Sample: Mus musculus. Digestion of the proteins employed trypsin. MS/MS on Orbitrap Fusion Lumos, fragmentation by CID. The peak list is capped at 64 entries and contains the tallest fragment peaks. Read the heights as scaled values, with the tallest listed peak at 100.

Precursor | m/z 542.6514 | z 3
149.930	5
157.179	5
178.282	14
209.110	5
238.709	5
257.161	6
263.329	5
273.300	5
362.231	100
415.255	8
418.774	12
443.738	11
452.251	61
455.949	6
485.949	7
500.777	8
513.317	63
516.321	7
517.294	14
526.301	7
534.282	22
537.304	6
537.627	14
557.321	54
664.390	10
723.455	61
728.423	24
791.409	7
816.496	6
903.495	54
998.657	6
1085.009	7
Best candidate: GLQLQDLLPLPLQR, carrying a sodium ion in place of a proton (+21.982 Da) at an undetermined site
Probability: 40%
Lower-ranked matches: anything else (60%)
Precursor neutral mass: 1624.932 Da
Fragment matches: 257.161 is y4 2+, 362.231 is y6 2+, 418.774 is y7 2+, 485.949 is y12 3+, 513.317 is y4, 664.390 is y11 2+, 723.455 is y6, 728.423 is y12 2+, 903.495 is b8